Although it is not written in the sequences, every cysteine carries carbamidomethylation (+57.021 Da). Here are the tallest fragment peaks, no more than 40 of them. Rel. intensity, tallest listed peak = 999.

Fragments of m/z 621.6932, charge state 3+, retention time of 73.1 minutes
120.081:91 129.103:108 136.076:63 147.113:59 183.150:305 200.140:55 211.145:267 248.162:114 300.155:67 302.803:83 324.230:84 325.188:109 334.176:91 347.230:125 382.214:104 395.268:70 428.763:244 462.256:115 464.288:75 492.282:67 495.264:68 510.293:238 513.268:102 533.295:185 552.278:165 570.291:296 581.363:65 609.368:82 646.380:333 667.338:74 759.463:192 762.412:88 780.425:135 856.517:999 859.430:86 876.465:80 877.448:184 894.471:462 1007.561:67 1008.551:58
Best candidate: [+27.9949]-KEGGLGPLNIPLLADVTK - 70%
Explained peaks: 856.517 y8, 894.471 b9, 646.380 y6, 183.150 int(PL-CO), 570.291 b6, 211.145 int(PL), 428.763 y8++, 510.293 int(PLLAD), 759.463 y7, 533.295 y5, 877.448 b9-NH3, 552.278 b6-H2O, 780.425 b8, 347.230 y3, 462.256 y4, 248.162 y2, 325.188 int(PLN), 129.103 a1, 513.268 b5, 334.176 b7++, 762.412 b8-H2O, 324.230 int(IPL), 876.465 b9-H2O, 667.338 b7, 395.268 int(PLLA), 300.155 int(LAD), 1007.561 b10, 147.113 y1

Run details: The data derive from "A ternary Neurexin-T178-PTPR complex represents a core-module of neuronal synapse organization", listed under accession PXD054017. Species listed for the study: Mus musculus and Rattus norvegicus. The digestion used trypsin. Peptide fragmentation: HCD.